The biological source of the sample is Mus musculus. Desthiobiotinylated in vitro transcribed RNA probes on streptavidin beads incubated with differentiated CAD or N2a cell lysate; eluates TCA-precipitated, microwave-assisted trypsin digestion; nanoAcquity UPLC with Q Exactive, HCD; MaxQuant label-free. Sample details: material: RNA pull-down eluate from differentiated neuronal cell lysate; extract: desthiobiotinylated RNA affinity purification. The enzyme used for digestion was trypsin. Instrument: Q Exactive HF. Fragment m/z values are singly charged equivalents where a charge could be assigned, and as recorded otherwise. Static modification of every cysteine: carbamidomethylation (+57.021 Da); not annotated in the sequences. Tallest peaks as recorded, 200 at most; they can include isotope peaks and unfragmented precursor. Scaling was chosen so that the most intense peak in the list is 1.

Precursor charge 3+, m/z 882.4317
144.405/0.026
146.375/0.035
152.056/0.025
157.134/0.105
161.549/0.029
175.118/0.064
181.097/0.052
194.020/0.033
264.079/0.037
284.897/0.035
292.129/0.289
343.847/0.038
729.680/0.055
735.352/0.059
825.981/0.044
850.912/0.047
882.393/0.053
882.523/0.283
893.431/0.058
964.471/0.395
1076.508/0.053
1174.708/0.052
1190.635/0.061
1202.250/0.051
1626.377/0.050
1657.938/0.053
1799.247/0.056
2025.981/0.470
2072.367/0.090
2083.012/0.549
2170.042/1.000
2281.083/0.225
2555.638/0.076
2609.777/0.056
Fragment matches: 157.13 a2, 175.12 y1, 292.13 internal-YQ, 735.35 y7, 893.43 y9, 964.47 y10, 1076.51 y22-H2O^2, 1190.64 y12, 2025.98 y20, 2083.01 y21, 2170.04 y22, 2281.08 y23-NH3
Shortlist:
#1 AIYQSGPSEGEQHALIASAASDSTVR, 90%
Mods: none
Molecular formula: C111H177N33O42
Calculated mass: 2644.2729 Da
Matched intensity: 72%
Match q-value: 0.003
Observed mass: 2644.273 Da
Order not shown by the fragments: A1-Q4, P7-A14, S18-A19, A20-V25